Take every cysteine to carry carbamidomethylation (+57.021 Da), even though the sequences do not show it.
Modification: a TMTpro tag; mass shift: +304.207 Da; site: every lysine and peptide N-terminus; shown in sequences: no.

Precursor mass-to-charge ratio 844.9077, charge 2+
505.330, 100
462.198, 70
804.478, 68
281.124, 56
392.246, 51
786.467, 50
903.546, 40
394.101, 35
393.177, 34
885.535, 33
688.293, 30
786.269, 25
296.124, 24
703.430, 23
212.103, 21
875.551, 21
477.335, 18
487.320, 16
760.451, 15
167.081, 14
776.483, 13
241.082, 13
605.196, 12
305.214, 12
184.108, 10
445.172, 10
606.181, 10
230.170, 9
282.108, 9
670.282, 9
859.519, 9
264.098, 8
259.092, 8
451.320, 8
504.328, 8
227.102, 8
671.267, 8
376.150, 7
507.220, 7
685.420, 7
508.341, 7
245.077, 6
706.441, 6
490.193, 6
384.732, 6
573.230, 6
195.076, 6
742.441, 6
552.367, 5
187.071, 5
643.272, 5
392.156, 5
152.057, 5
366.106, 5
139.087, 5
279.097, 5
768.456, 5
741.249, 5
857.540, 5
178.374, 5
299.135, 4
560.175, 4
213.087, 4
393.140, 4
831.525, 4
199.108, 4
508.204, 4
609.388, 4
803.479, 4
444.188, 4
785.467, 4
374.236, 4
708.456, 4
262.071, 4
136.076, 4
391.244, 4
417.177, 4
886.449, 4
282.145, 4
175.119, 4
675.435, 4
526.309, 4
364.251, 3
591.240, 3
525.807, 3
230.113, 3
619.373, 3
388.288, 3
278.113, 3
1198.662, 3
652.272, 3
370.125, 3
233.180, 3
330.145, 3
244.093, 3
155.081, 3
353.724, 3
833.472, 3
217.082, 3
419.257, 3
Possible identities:
* SLPTTVPES(ph)PNY, probability 99%
Mods: phosphorylation on S9 | Elemental formula: C66[13C]7H115N14[15N]2O27P | Mass error: -1.3 ppm | Bond coverage: 8 of 11 | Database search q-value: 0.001 | Organism: Mus musculus | Neutral mass: 1687.801 Da
Ion assignments:
505.330,b2+
462.198,y4-H3PO4+
804.478,b5+
392.246,b1+
786.467,b5-H2O+
903.546,b6+
394.101,int PES(ph)
393.177,y3+
885.535,b6-H2O+
688.293,y6-H3PO4+
786.269,y6+
296.124,y2+
703.430,b4+
212.103,int PN
875.551,a6+
477.335,a2+
487.320,b2-H2O+
776.483,a5+
605.196,int PES(ph)PN
305.214,intact tag
184.108,int PN-CO
227.102,int PE
376.150,y3-NH3+
685.420,b4-H2O+
279.097,y2-NH3+
560.175,y4+
199.108,int PT
136.076,immonium Y
675.435,a4+
364.251,a1+
591.240,y5-H3PO4+
278.113,y2-H2O+
1198.662,b9-H3PO4+

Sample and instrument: The sample originates from Mus musculus. Sample details: material: pancreas tissue; extract: phosphopeptide enrichment (Fe-NTA). Enzymatic digestion was performed using trypsin. Tandem mass spectra were obtained on Orbitrap Fusion Lumos by means of HCD fragmentation.